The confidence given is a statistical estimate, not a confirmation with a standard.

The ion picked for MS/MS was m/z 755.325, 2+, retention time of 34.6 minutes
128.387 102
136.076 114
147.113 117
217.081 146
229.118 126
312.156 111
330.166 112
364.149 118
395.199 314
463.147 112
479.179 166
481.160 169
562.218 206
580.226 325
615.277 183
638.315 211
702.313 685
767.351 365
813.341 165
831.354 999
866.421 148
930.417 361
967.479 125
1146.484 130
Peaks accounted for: immonium Y at 136.076; y1 at 147.113; internal DT at 217.081; internal ID at 229.118; internal IDT-H2O at 312.156; internal IDT at 330.166; b3 at 364.149; y3 at 395.199; b4 at 479.179; internal C[+47.9847]IDT at 481.160; b5-H2O at 562.218; b5 at 580.226; y5 at 615.277; y6-CH4SO at 638.315; y6 at 702.313; y7-CH4SO at 767.351; y7-H2O at 813.341; y7 at 831.354; y8-CH4SO at 866.421; y8 at 930.417; y10 at 1146.484
Best match: VC[+47.9847]IDTVESGYM[+15.9949]TK (85%) / other (15%)
Formula: C61H100N14O26S2
Explained intensity: 94%
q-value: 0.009
Source protein: Isocitrate dehydrogenase [NADP] (CCNA_02607, A0A0H3C9I5)
Observed mass: 1508.635 Da

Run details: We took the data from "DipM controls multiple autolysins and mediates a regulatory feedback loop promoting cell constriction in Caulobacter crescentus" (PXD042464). Organism: Caulobacter vibrioides. Sample details: strain: NA1000 derivative; material: cells; extract: anti-FLAG co-immunoprecipitation after formaldehyde crosslinking. Proteins were proteolysed with trypsin. The peptide ions were fragmented by HCD; the mass spectrometer was Q Exactive Plus.